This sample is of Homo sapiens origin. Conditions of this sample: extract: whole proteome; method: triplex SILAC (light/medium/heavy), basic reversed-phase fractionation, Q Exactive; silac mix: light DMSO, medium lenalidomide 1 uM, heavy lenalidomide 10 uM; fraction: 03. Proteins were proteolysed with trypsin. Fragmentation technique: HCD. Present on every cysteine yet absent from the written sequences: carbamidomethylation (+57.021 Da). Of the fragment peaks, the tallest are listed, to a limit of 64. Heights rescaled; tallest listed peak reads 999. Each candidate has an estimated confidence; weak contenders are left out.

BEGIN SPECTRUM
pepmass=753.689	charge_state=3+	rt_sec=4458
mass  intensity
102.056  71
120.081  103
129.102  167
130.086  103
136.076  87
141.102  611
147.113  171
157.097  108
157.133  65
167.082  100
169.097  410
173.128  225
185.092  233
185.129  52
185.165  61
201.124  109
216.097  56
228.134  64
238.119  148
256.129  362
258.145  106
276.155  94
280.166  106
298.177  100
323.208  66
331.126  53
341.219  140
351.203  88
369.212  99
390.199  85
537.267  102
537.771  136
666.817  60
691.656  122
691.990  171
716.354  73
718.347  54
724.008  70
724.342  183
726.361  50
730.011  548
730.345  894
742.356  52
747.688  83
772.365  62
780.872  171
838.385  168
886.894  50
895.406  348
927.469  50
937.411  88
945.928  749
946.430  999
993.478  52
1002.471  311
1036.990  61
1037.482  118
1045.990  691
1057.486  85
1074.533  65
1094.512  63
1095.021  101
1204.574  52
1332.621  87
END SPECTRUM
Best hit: APSLTNDEVEEFRAYFNEK 0.99
Mods: none; Formula: C100H147N25O35; Calculated mass: 2258.0491 Da; Share of listed intensity explained: 89%; Cleavages seen: 15 of 18; Protein match: Probable ATP-dependent RNA helicase DDX10 (DDX10, Q13206); Observed mass: 2258.045 Da
Annotation:
946.430 → y15 2+ M+1
730.345 → y18 3+ M+1
945.928 → y15 2+
1045.990 → y17 2+
141.102 → a2
730.011 → y18 3+
169.097 → b2
256.129 → b3
895.406 → y14 2+
1002.471 → y16 2+
185.092 → PS internal
173.128 → SL-CO internal
780.872 → y12 2+
147.113 → y1
838.385 → y13 2+
129.102 → y1-H2O
238.119 → b3-H2O
341.219 → a4
537.771 → y8 2+
1037.482 → y17-NH3 2+
201.124 → SL internal
157.097 → PS-CO internal
258.145 → y2-H2O
280.166 → PSL-H2O internal
120.081 → imm F
130.086 → y1-NH3
537.267 → y4
1095.021 → y18 2+ M+1
298.177 → PSL internal
167.082 → PS-H2O internal
369.212 → b4
276.155 → y2
937.411 → y15-NH3 2+
351.203 → b4-H2O
136.076 → imm Y
390.199 → y3
747.688 → precursor-H2O 3+
716.354 → y11 2+
102.056 → imm E
1074.533 → y8
228.134 → a3
1094.512 → y18 2+
1036.990 → y17-H2O 2+
666.817 → y10 2+
216.097 → TN internal
331.126 → TND internal
886.894 → y14-NH3 2+
927.469 → y7